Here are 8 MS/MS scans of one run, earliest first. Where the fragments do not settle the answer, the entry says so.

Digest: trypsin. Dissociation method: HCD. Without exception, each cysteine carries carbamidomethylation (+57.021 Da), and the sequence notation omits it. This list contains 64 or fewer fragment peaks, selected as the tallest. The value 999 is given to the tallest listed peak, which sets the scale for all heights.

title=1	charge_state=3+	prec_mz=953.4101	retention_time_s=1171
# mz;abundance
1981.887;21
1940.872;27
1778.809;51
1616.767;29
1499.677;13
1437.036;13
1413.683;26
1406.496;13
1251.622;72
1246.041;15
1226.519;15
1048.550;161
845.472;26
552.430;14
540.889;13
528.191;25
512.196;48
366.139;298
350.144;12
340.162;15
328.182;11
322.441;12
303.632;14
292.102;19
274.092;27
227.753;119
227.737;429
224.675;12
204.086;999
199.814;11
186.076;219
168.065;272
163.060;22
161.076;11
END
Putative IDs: no reliable match

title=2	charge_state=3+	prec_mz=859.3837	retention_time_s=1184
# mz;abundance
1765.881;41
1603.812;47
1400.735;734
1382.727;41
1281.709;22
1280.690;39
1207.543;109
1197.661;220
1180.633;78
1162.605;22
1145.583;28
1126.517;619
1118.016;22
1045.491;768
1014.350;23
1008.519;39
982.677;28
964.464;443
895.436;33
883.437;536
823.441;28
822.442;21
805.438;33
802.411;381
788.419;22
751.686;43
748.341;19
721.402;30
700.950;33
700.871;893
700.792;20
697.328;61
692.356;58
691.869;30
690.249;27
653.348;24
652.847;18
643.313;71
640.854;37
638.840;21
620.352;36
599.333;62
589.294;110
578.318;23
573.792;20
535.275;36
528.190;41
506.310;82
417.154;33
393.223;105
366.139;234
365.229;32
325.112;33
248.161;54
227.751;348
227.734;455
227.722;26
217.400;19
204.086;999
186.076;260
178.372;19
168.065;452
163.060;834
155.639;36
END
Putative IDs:
#1 VGVHIN(HexNAc2Hex6)TTQTK (high)
Labelled peaks:
248.161: y2
578.318: y5
692.356: y6
805.438: y7
393.223: b4
506.310: b5
620.352: b6
721.402: b7
822.442: b8
788.419: y7-NH3
365.229: a4
168.065: oxonium HexNAc-2H2O
186.076: oxonium HexNAc-H2O
204.086: oxonium HexNAc
366.139: oxonium HexHexNAc
528.190: oxonium Hex2HexNAc
535.275: Y2+++
589.294: Y3+++
599.333: Y0++
643.313: Y4+++
697.328: Y5+++
700.871: Y1++
802.411: Y2++
883.437: Y3++
964.464: Y4++
1045.491: Y5++
1197.661: Y0
1400.735: Y1
1603.812: Y2
1765.881: Y3

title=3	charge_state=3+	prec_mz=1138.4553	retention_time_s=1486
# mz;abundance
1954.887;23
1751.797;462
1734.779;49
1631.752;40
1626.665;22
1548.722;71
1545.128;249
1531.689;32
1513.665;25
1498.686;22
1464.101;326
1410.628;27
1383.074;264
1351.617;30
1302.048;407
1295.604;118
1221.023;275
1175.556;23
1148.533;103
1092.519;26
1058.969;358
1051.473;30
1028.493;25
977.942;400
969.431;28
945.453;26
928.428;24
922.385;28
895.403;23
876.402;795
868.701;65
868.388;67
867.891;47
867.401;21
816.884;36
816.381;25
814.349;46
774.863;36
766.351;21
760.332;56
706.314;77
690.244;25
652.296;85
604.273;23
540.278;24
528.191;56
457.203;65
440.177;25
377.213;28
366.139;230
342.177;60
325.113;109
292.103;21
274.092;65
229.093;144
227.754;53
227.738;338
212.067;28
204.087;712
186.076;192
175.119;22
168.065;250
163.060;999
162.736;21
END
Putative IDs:
#1 NNIDFPGHNYTTR with an N-glycan of about 1865 Da, composition not settled (high)
Labelled peaks:
175.119: y1
377.213: y3
540.278: y4
945.453: y8
1092.519: y9
229.093: b2
342.177: b3
457.203: b4
604.273: b5
895.403: b8
928.428: y8-NH3
212.067: b2-NH3
440.177: b4-NH3
168.065: oxonium HexNAc-2H2O
186.076: oxonium HexNAc-H2O
204.087: oxonium HexNAc
366.139: oxonium HexHexNAc
528.191: oxonium Hex2HexNAc
706.314: Y3+++
760.332: Y4+++
774.863: Y0++
814.349: Y5+++
876.402: Y1++
977.942: Y2++
1058.969: Y3++
1221.023: Y5++
1548.722: Y0
1751.797: Y1
1954.887: Y2

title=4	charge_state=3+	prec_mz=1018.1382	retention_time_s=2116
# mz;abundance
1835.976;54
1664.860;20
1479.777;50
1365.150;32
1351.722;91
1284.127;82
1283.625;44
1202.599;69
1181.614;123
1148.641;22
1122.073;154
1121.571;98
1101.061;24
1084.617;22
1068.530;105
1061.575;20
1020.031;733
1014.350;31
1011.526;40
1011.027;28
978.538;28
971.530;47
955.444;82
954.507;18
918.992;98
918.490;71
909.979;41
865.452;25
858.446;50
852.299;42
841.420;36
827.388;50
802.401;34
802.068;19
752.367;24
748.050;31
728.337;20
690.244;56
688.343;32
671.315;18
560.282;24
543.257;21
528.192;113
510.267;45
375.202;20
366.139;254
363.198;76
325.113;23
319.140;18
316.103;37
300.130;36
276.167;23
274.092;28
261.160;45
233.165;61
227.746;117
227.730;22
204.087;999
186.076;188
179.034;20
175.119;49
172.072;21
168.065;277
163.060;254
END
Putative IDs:
#1 LFNGQQGIIIQN(HexNAc2Hex5)FSTR (high)
Labelled peaks:
175.119: y1
276.167: y2
363.198: y3
510.267: y4
752.367: y6
865.452: y7
978.538: y8
1148.641: y10
261.160: b2
375.202: b3
560.282: b5
688.343: b6
858.446: b8
971.530: b9
1084.617: b10
543.257: b5-NH3
671.315: b6-NH3
728.337: b7-NH3
841.420: b8-NH3
954.507: b9-NH3
233.165: a2
168.065: oxonium HexNAc-2H2O
186.076: oxonium HexNAc-H2O
204.087: oxonium HexNAc
366.139: oxonium HexHexNAc
528.192: oxonium Hex2HexNAc
748.050: Y2+++
802.068: Y3+++
918.490: Y0++
1020.031: Y1++
1121.571: Y2++
1202.599: Y3++
1283.625: Y4++
1835.976: Y0
172.072: NG internal
300.130: NGQ internal
319.140: FNG internal
802.401: Y3+++ 13C
918.992: Y0++ 13C
1122.073: Y2++ 13C
1284.127: Y4++ 13C

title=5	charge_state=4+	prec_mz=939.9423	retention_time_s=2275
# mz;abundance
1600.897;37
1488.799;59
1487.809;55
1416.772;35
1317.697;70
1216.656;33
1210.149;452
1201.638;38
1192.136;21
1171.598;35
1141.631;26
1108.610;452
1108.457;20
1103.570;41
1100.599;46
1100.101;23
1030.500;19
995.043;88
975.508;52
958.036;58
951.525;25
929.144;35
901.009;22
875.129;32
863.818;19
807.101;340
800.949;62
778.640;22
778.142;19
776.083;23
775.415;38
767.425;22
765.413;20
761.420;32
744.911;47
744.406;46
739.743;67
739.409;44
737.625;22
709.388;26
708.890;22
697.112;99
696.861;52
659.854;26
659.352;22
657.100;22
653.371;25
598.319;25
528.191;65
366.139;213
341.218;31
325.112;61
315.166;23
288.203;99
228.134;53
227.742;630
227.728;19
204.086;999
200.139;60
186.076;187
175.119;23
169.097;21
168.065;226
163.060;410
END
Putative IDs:
#1 N(HexNAc2Hex7)LSTSIIAVTIQGGAHHLDLR (high)
Labelled peaks:
175.119: y1
288.203: y2
653.371: y5
975.508: y9
1103.570: y10
1216.656: y11
1317.697: y12
659.352: y12++
1416.772: y13
708.890: y13++
1487.809: y14
744.406: y14++
1600.897: y15
800.949: y15++
901.009: y17++
951.525: y18++
995.043: y19++
228.134: b2
315.166: b3
598.319: b6-H2O
200.139: a2
168.065: oxonium HexNAc-2H2O
186.076: oxonium HexNAc-H2O
204.086: oxonium HexNAc
366.139: oxonium HexHexNAc
528.191: oxonium Hex2HexNAc
696.861: Y3++++
739.409: Y0+++
807.101: Y1+++
1108.610: Y0++
1210.149: Y1++
659.854: y12++ 13C
697.112: Y3++++ 13C
709.388: y13++ 13C
739.743: Y0+++ 13C
744.911: y14++ 13C
1488.799: y14 13C

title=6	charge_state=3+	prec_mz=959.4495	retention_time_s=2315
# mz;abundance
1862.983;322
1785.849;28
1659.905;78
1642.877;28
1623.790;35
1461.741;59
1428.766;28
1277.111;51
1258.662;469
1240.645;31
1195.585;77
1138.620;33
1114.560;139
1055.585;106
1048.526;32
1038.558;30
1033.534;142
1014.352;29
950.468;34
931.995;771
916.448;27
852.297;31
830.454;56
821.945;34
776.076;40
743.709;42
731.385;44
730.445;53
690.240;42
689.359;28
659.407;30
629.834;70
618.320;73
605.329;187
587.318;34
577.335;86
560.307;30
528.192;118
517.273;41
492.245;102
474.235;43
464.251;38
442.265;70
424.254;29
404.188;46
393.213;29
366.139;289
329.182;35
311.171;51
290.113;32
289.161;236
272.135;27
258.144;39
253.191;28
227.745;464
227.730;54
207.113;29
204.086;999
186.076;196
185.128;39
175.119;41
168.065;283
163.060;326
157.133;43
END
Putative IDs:
#1 LAYSGIPLN(HexNAc2Hex5)LTLDNR (high)
Labelled peaks:
175.119: y1
289.161: y2
404.188: y3
517.273: y4
618.320: y5
1055.585: y9
185.128: b2
492.245: b5
605.329: b6
272.135: y2-NH3
1038.558: y9-NH3
474.235: b5-H2O
587.318: b6-H2O
157.133: a2
464.251: a5
577.335: a6
168.065: oxonium HexNAc-2H2O
186.076: oxonium HexNAc-H2O
204.086: oxonium HexNAc
366.139: oxonium HexHexNAc
528.192: oxonium Hex2HexNAc
689.359: Y2+++
830.454: Y0++
931.995: Y1++
1033.534: Y2++
1114.560: Y3++
1195.585: Y4++
1659.905: Y0
1862.983: Y1
258.144: SGI internal
311.171: NLT-H2O internal
329.182: NLT internal
442.265: LNLT internal

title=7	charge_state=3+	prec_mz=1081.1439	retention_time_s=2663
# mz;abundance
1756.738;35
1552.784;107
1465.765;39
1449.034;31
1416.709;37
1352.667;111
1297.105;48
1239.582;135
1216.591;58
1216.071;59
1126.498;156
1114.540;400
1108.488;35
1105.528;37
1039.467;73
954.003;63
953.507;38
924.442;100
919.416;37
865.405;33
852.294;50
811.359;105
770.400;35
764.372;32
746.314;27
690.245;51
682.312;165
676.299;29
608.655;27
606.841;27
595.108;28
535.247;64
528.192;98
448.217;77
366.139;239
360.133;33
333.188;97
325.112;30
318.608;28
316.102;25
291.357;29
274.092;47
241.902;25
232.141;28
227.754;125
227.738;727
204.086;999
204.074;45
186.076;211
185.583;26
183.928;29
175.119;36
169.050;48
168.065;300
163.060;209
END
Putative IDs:
#1 MNN(HexNAc2Hex5)ISILLSDLEFSDTGR (high)
Labelled peaks:
175.119: y1
232.141: y2
333.188: y3
448.217: y4
535.247: y5
682.312: y6
811.359: y7
924.442: y8
1039.467: y9
1126.498: y10
1239.582: y11
1352.667: y12
1465.765: y13
1552.784: y14
360.133: b3
1108.488: y10-H2O
168.065: oxonium HexNAc-2H2O
186.076: oxonium HexNAc-H2O
204.086: oxonium HexNAc
366.139: oxonium HexHexNAc
528.192: oxonium Hex2HexNAc
1114.540: Y1++
1216.071: Y2++
1297.105: Y3++

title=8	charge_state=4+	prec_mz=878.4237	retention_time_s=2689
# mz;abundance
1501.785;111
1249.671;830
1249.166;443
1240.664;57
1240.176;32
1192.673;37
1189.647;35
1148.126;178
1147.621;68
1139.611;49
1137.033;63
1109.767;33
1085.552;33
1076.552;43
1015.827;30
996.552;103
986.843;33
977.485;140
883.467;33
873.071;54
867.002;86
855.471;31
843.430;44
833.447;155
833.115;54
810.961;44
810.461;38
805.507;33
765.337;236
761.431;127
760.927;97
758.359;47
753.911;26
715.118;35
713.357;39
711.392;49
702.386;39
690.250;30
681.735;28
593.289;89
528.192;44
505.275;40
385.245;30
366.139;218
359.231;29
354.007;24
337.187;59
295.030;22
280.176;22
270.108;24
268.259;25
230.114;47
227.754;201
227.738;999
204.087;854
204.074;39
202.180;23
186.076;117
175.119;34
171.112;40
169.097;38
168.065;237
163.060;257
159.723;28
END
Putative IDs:
#1 GLLTFVDHLPVTQVVIGDTN(HexNAc2Hex5)R (high)
Labelled peaks:
175.119: y1
171.112: b2
385.245: b4
883.467: b8
996.552: b9
1192.673: b11
711.392: b13++
760.927: b14++
810.461: b15++
867.002: b16++
855.471: y8-H2O
1085.552: y10-NH3
702.386: b13-H2O++
168.065: oxonium HexNAc-2H2O
186.076: oxonium HexNAc-H2O
204.087: oxonium HexNAc
366.139: oxonium HexHexNAc
528.192: oxonium Hex2HexNAc
833.115: Y1+++
1147.621: Y0++
1249.166: Y1++
761.431: b14++ 13C
810.961: b15++ 13C
833.447: Y1+++ 13C
1148.126: Y0++ 13C
1249.671: Y1++ 13C